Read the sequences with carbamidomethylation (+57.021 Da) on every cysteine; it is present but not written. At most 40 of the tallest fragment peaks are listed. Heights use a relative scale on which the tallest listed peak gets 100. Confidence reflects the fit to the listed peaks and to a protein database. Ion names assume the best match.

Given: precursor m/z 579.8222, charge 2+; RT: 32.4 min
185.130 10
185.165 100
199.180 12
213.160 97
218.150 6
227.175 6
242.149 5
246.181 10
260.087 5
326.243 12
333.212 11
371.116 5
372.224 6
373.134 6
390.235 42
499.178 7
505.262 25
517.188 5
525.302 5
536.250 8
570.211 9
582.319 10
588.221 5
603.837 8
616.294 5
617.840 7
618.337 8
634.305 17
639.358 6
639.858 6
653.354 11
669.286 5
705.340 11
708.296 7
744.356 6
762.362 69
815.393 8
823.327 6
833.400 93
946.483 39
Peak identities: 246.181 [y2 +VK] | 333.212 [y3 +S] | 390.235 [y4 +G] | 505.262 [y5 +D] | 634.305 [y6 +E] | 705.340 [y7 +A] | 762.362 [y8 +G] | 833.400 [y9 +A] | 946.483 [y10 +I] | 213.160 [b2 +VL] | 326.243 [b3 +I] | 372.224 [y4-H2O] | 616.294 [y6-H2O] | 744.356 [y8-H2O] | 815.393 [y9-H2O] | 185.165 [a2] | 185.130 [internal IA] | 199.180 [internal LI-CO] | 227.175 [internal LI] | 242.149 [internal IAG] | 260.087 [internal DGS] | 373.134 [internal GAED]
Best candidate: VLIAGAEDGSVK (confident)
Modifications: none
Elemental formula: C50H87N13O18
Calculated monoisotopic mass: 1157.6292 Da
Mass error: +0.6 ppm
Intensity explained: 83%
Backbone bonds with an ion: 9 of 11
Protein: Uncharacterized protein (LMXM_27_2170, E9AZC3)
Organism: Leishmania mexicana

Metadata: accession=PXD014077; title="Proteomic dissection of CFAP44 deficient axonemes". Species: Leishmania mexicana MHOM/GT/2001/U1103. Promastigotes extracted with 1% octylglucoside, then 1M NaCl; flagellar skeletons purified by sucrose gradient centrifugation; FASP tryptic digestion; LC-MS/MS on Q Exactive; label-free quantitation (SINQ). Experimental condition: strain: MHOM/GT/2001/U1103 Cas9 T7; material: flagellar skeletons (axonemes) of promastigotes; genotype: parental (Cas9 T7); extract: detergent- and salt-insoluble flagellar skeleton fraction. Proteins were digested with trypsin. These are HCD spectra acquired on Q Exactive.